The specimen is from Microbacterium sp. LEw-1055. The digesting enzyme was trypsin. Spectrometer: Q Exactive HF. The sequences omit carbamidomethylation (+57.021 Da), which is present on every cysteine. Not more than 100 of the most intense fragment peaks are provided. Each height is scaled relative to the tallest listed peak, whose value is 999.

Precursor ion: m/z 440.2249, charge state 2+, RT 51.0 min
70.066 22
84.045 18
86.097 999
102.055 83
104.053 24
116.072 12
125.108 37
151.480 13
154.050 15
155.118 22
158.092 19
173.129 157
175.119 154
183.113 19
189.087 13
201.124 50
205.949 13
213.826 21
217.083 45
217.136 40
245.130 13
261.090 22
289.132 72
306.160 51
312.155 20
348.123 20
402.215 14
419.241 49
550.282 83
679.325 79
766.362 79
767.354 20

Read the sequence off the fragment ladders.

The precursor ion (m/z 440.2249, charge 2+) has a neutral mass of 878.435 Da.

From a start of water plus a proton (19.018), the y ions read from the C-terminal end:
y1 175.119: +156.101 = R
y2 306.160: +131.041 = M
y3 419.241: +113.081 = L/I
y4 550.282: +131.041 = M
y5 679.325: +129.043 = E
y6 766.362: +87.037 = S
Subtract the last y ion from the whole peptide (MH+): 113.08 = L/I

Assigned peptide LSEMIMR, theoretical mass 878.435 Da. The steps do not tell L from I, so the letters chosen there are not shown by the ladders.

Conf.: secure, 99%
Identified fragments: 84.045 -> imm. E-18; 86.097 -> imm. L/I; 102.055 -> imm. E; 104.053 -> imm. M; 158.092 -> y1-17; 173.129 -> a2; 175.119 -> y1; 183.113 -> b2-18; 189.087 -> int SE-28; 201.124 -> b2; 217.083 -> int SE; 217.136 -> int MI-28; 245.130 -> int MI; 261.090 -> int EM; 289.132 -> y2-17; 306.160 -> y2; 312.155 -> b3-18; 348.123 -> int SEM; 402.215 -> y3-17; 419.241 -> y3; 550.282 -> y4; 679.325 -> y5; 766.362 -> y6